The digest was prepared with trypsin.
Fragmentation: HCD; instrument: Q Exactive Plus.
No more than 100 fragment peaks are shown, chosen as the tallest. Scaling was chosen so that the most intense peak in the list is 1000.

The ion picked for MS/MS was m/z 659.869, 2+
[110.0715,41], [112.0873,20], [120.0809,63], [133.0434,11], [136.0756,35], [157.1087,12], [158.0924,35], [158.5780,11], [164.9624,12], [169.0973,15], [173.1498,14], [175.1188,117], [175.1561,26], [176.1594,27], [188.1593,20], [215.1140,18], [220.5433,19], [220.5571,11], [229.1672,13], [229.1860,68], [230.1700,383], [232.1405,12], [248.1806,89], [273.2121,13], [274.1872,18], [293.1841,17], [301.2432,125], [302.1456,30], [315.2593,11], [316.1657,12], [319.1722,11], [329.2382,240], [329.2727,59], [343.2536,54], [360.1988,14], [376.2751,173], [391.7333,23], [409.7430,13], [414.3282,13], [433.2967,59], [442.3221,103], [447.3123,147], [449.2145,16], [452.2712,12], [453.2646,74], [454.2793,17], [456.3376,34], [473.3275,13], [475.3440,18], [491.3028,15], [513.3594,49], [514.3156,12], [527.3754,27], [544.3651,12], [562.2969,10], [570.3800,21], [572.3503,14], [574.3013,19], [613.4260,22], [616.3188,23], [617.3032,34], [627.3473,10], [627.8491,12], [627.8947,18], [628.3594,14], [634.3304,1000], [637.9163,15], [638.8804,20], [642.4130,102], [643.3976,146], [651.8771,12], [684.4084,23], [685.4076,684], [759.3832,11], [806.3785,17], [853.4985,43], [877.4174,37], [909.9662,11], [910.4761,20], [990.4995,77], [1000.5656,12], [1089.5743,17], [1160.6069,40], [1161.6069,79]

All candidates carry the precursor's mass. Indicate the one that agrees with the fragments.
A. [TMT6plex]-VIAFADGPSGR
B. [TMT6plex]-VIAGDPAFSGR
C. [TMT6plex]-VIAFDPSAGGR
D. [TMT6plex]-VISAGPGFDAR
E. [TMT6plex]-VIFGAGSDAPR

B, sequence [TMT6plex]-VIAGDPAFSGR. Number of matched b and y ions: 10 for A, 14 for B, 9 for C, 5 for D and 5 for E.

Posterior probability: 0.99
Peak identities: 175.1188 (y1), 232.1405 (y2), 319.1722 (y3), 634.3304 (y6), 806.3785 (y8), 877.4174 (y9), 990.4995 (y10), 329.2382 (b1), 442.3221 (b2), 513.3594 (b3), 570.3800 (b4), 685.4076 (b5), 853.4985 (b7), 1000.5656 (b8), 157.1087 (y1-H2O), 158.0924 (y1-NH3), 215.1140 (y2-NH3), 302.1456 (y3-NH3), 449.2145 (y4-NH3), 616.3188 (y6-H2O), 617.3032 (y6-NH3), 301.2432 (a1), 414.3282 (a2), 169.0973 (internal-PA), 316.1657 (internal-PAF), 112.0873 (immonium R-NH3), 120.0809 (immonium F), 230.1700 (cleaved tag)